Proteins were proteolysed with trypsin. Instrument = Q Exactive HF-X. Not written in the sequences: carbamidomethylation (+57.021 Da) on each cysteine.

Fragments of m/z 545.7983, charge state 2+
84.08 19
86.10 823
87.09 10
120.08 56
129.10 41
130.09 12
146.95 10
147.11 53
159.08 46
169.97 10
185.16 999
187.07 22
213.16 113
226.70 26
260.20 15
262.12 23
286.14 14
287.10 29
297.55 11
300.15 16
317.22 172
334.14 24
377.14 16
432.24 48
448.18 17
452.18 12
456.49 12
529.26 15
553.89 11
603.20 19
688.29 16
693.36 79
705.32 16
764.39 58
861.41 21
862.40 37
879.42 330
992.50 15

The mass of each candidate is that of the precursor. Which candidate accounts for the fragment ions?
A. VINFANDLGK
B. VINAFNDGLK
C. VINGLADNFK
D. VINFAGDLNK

Select B (VINAFNDGLK). Matched b and y fragment ions: 5 for A, 7 for B, 3 for C and 3 for D.

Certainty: confident, 99%
Matched peaks: y1 +K at 147.11; y2 +L at 260.20; y3 +G at 317.22; y4 +D at 432.24; y6 +FN at 693.36; y7 +A at 764.39; b2 +VI at 213.16; y1-H2O at 129.10; y1-NH3 at 130.09; y5-NH3 at 529.26; y8-NH3 at 861.41; a2 at 185.16; internal-FN at 262.12; internal-DGL at 286.14; internal-NDG at 287.10; internal-FND at 377.14; internal-AFND at 448.18; Imm-K-NH3 at 84.08; Imm-L/I at 86.10; Imm-F at 120.08